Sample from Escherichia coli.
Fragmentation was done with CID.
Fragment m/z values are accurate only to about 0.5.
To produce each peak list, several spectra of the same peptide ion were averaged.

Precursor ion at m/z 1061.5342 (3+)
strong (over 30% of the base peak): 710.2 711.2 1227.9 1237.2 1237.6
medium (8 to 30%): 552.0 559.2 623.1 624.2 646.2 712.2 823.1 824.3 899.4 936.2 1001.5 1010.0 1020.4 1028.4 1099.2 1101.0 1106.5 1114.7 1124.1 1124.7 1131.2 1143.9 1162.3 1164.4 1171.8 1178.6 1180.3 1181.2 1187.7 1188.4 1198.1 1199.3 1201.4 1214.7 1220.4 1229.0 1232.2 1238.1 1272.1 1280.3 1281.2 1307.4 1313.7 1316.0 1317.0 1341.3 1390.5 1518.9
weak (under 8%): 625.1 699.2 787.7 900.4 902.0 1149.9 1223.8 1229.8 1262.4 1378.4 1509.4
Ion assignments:
  552.0 y4
  623.1 y5 +A
  710.2 y6 +S
  823.1 y7 +I
  936.2 y8 +L
  1164.4 y10 +VE
  1378.4 y12 +DV
  1509.4 y13 +M
  899.4 b8
  1028.4 b9 +E
  787.7 b15^2
  1010.0 b19^2
  1124.1 b21^2 +VE
  1237.2 b23^2 +LI
  1316.0 b25^2 +SA
  1518.9 b28^2 +M[+15.9949]EE
  1227.9 b23-H2O^2
  1180.3 b22^2 or b11-H2O
  624.2 y5+i
  711.2 y6+i
  900.4 b8+i
Candidate peptides:
  SITKDQIIEAVAAM[+15.9949]SVMDVVELISAM[+15.9949]EEK [leaning, 75%]
  SITKDQIIEAVAAMSVM[+15.9949]DVVELISAM[+15.9949]EEK [doubtful, 20%]
The doubt is over which residue is modified.
From protein: Large ribosomal subunit protein bL12 (rplL, P0A7K2)
Residues: 2-30
Protein's organism: Escherichia coli